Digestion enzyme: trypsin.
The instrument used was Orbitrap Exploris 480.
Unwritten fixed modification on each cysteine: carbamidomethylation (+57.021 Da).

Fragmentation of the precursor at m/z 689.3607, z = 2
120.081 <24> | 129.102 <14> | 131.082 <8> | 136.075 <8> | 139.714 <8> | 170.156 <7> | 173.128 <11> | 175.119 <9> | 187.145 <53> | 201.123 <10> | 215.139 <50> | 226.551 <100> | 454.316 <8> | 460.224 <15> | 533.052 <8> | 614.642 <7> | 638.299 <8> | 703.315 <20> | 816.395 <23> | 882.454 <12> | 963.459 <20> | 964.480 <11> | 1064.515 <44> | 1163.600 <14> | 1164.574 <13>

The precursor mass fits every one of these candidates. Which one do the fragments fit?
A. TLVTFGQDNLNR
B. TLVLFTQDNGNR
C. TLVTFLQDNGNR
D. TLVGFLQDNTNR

C - TLVTFLQDNGNR.

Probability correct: 0.99
Assigned peaks: 175.12: y1; 460.22: y4; 703.32: y6; 816.40: y7; 963.46: y8; 1064.52: y9; 1163.60: y10; 215.14: b2; 187.15: a2; 173.13: internal VT-CO; 201.12: internal VT; 120.08: Imm-F